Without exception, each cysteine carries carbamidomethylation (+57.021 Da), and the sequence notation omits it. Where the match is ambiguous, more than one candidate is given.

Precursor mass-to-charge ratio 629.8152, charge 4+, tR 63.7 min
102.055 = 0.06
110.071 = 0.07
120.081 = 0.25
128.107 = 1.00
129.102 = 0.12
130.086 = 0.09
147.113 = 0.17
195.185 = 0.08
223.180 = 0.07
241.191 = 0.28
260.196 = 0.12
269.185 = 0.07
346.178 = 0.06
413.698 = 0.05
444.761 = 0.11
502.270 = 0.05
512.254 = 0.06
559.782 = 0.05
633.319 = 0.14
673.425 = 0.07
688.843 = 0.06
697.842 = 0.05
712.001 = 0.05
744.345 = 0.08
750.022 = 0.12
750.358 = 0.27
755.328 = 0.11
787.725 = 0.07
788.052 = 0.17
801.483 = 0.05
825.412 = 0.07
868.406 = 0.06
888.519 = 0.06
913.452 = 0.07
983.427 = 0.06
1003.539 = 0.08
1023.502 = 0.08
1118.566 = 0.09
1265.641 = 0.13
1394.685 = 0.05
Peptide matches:
- (ac)-ILNNGHAFNVEFDDSQDKAVLK [very high]
PTMs: acetylation on the N-terminus; Formula: C111H170N30O37; Monoisotopic mass: 2515.2343 Da; Error: -1.0 ppm; Neutral mass: 2515.232 Da; Stretches of unproven order: N4-H6, A7-N9, D17-V20
Assignments:
mz,ion
147.11,y1
260.20,y2
673.43,y6
801.48,y7
888.52,y8
444.76,y8(2+)
1003.54,y9
502.27,y9(2+)
1118.57,y10
559.78,y10(2+)
1265.64,y11
633.32,y11(2+)
1394.69,y12
697.84,y12(2+)
913.45,y16(2+)
712.00,y19(3+)
750.02,y20(3+)
787.73,y21(3+)
269.19,b2
346.18,b6(2+)
1023.50,b9
512.25,b9(2+)
129.10,y1-H2O
130.09,y1-NH3
688.84,y12-H2O(2+)
128.11,a1
241.19,a2
102.06,imm. E
110.07,imm. H
120.08,imm. F
750.36,y20(3+) iso1

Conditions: Sample origin: Homo sapiens. The sample was digested using trypsin. MS/MS fragmentation: HCD.